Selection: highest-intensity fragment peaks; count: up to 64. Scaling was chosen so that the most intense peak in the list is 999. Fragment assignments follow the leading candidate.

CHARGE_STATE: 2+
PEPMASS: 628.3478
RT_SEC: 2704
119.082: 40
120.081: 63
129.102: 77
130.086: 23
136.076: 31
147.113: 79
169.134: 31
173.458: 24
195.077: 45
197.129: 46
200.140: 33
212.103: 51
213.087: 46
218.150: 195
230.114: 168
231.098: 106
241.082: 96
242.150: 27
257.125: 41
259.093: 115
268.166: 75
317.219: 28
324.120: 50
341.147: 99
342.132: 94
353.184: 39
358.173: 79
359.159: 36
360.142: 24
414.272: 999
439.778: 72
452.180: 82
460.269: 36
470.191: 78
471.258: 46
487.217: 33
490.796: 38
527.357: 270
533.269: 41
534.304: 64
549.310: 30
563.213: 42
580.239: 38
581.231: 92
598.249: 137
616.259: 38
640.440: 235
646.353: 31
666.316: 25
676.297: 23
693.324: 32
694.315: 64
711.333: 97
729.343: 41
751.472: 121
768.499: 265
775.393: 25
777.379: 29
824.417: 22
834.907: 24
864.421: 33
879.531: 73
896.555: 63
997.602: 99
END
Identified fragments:
y1 147.11
y2 218.15
y3 317.22
y4 414.27
y5 527.36
y6 640.44
y7 768.50
y8 896.56
y9 997.60
b2 259.09
b3 360.14
b5 616.26
b6 729.34
y1-H2O 129.10
y1-NH3 130.09
y2-H2O 200.14
y7-NH3 751.47
y8-NH3 879.53
y9-NH3^2 490.80
b2-H2O 241.08
b3-H2O 342.13
b4-H2O 470.19
b5-H2O 598.25
b6-H2O 711.33
b7-H2O 824.42
a2 231.10
internal-PV-CO 169.13
internal-PV 197.13
internal-TQ-H2O 212.10
internal-TQ 230.11
internal-QI 242.15
internal-QQ 257.13
internal-PVA 268.17
internal-ETQ-H2O 341.15
internal-TQQ 358.17
internal-ETQ 359.16
internal-TQQI 471.26
internal-ETQQ 487.22
ID: EETQQIIPVAK
Match confidence: 0.99
Intensity explained: 79%
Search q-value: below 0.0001
Looks chimeric with: HQEGEIFDTEKEKYEITEQR, charge 4, m/z 628.05; its peaks: y4 533.27, b5 581.23, y5 646.35, b6 694.32, y6 775.39

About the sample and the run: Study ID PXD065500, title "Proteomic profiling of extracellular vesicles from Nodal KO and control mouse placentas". Sample origin: Mus musculus. Proteins were digested with trypsin. Instrument of acquisition: Orbitrap Fusion.